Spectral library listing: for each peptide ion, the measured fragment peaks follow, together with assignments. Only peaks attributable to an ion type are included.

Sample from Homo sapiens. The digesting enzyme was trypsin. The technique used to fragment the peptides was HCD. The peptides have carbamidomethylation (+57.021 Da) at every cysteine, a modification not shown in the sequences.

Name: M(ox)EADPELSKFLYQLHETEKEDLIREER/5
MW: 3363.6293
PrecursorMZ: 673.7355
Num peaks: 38
120.081 20 immonium F
136.076 100 immonium Y
175.119 31 y1
199.108 19 internal PE-CO
213.087 19 b2-CH4SO
216.134 36 internal SK
227.102 60 internal PE
249.090 46 a2
259.074 19 b2-H2O
261.160 18 internal FL
277.085 26 b2
304.161 48 y2
399.150 26 b4-CH4SO
408.240 63 y6 2+
463.150 27 b4
465.753 24 y7 2+
561.946 33 y13 3+
562.282 38 y13 3+ isotope
625.246 20 b6-CH4SO
660.934 43 prec-CH4SO 5+
661.133 80 prec-CH4SO 5+ isotope
661.334 49 prec-CH4SO 5+ 2nd isotope
661.535 52 prec-CH4SO 5+ 3rd isotope
696.683 70 y16 3+
709.367 87 y11 2+
734.378 45 y17 3+
773.888 95 y12 2+
783.399 67 y18 3+
826.101 28 y19 3+
842.418 97 y13 2+
855.109 40 y20 3+
898.958 48 y14 2+
962.992 31 y15 2+
968.163 23 y23 3+
1044.518 31 y16 2+
1045.020 51 y16 2+ isotope
1101.063 22 y17 2+
1174.596 22 y18 2+
Probability: 0.99

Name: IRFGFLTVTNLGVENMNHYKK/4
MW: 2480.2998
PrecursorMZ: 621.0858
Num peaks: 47
120.082 34 immonium F
129.103 36 y1-H2O
130.087 12 y1-NH3
136.076 13 immonium Y
147.113 23 y1
173.130 31 internal TV-CO
200.140 19 internal NL-CO
201.125 24 internal TV
216.099 51 internal TN
228.135 14 internal NL
253.167 13 b2-NH3
275.209 14 y2
329.184 11 internal TNL
409.243 19 b7-H2O 2+
418.249 19 b7 2+
438.272 19 y3
458.779 11 b8-H2O 2+
474.287 13 b4
532.257 17 y8 2+
566.819 11 b10-NH3 2+
575.332 21 y4
581.791 19 y9 2+
601.792 12 y10-NH3 2+
610.301 100 y10 2+
658.335 12 y11-NH3 2+
666.842 42 y11 2+
689.374 17 y5
706.443 31 a6
715.344 14 y12-NH3 2+
723.865 33 y12 2+
724.366 36 y12 2+ isotope
734.437 72 b6
765.878 28 y13-NH3 2+
774.387 90 y13 2+
807.489 11 a7
817.475 78 b7-H2O
820.407 13 y6
823.921 25 y14 2+
835.486 75 b7
865.935 14 y15-NH3 2+
874.442 21 y15 2+
906.555 21 a8
934.465 15 y7
934.559 22 b8
1063.505 43 y8
1149.650 12 b10
1219.597 47 y10
Probability: 0.99

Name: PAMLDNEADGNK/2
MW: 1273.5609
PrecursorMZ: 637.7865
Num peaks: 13
129.102 37 y1-H2O
141.102 50 a2
147.113 11 y1
169.097 100 b2
300.136 45 b3
318.176 31 y3
413.223 10 b4
504.236 10 y5
747.322 38 y7
862.349 55 y8
975.431 62 y9
1106.472 72 y10
1177.508 34 y11
Probability: 0.99